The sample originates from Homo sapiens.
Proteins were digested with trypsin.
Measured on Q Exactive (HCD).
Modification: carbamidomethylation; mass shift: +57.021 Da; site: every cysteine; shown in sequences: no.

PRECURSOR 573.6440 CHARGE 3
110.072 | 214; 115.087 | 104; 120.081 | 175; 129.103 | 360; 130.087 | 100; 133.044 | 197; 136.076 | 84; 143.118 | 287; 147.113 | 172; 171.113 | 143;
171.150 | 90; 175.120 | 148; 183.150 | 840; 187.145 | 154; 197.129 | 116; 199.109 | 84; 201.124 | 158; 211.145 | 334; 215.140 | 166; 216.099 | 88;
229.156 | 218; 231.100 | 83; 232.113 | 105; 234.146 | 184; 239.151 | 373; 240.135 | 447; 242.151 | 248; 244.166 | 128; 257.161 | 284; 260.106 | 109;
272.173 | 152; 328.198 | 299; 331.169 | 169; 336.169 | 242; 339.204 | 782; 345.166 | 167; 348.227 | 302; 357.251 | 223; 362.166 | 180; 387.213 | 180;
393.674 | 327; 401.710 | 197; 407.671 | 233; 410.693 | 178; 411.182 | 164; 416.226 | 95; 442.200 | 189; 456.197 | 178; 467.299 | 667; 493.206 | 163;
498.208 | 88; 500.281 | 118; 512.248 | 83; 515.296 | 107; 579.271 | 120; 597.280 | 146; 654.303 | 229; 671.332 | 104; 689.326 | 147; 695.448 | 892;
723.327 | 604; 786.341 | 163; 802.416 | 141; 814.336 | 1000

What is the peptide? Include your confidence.
CLHSVGCPLPLQKPL
Match probability: 0.99
Next best: n/a

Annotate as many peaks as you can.
110.072 (imm. H), 133.044 (a1), 211.145 (y2-H2O), 229.156 (y2), 339.204 (int. PLQ), 348.227 (y6^2), 357.251 (y3), 407.671 (b7^2), 411.182 (b3), 456.197 (b8^2), 467.299 (y4-H2O), 579.271 (b5-H2O), 597.280 (b5), 654.303 (b6), 695.448 (y6), 786.341 (a7), 814.336 (b7)

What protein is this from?
Phosphoenolpyruvate carboxykinase, cytosolic [GTP] (PCK1, P35558), residues 192 to 206.

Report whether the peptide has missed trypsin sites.
It has none.